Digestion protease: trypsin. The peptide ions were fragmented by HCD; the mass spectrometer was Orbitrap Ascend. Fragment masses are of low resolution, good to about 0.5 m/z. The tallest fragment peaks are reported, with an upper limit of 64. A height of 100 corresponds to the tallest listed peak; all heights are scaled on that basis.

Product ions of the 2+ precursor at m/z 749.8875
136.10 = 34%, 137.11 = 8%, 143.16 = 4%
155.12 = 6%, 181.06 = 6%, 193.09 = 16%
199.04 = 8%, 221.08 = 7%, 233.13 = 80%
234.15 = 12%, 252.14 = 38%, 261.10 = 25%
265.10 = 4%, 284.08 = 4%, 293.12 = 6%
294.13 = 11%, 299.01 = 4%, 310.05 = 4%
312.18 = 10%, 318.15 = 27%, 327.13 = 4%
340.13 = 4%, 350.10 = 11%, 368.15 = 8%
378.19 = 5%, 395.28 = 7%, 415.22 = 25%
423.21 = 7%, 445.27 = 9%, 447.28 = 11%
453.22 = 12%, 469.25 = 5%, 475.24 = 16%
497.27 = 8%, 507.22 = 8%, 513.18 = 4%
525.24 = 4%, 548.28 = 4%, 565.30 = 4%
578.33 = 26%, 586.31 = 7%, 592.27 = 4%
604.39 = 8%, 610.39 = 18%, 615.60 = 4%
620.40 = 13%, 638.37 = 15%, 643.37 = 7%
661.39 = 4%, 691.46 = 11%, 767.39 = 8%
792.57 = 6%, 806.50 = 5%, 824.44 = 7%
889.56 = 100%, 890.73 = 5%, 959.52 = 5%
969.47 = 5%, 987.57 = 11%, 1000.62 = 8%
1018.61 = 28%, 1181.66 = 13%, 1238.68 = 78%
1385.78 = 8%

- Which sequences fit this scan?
  LFGYEPTIYYPK[Label:13C(6)15N(2)] [high, 99%]

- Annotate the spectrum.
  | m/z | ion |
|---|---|
| 889.56 | y7 |
| 233.13 | a2 |
| 1238.68 | y10 |
| 252.14 | y2 |
| 136.10 | immonium Y |
| 1018.61 | y8 |
| 318.15 | b3 |
| 578.33 | y4 |
| 415.22 | y3 |
| 261.10 | b2 |
| 610.39 | b5 |
| 1181.66 | y9 |
| 453.22 | a4 |
| 691.46 | y5 |
| 445.27 | y7++ |
| 1385.78 | y11 |
| 1000.62 | y8-H2O |
| 155.12 | y1 |
| 792.57 | y6 |
| 890.73 | y7 isotope |
| 592.27 | b5-H2O |

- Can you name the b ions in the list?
  b2, b3 and b5.

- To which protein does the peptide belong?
  NAD(P)H-hydrate epimerase (NAXE, Q8NCW5), residues 133 to 144.

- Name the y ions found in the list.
  y1, y2, y3, y4, y5, y6, y7, y8, y9, y10 and y11.

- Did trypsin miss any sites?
  The peptide contains none.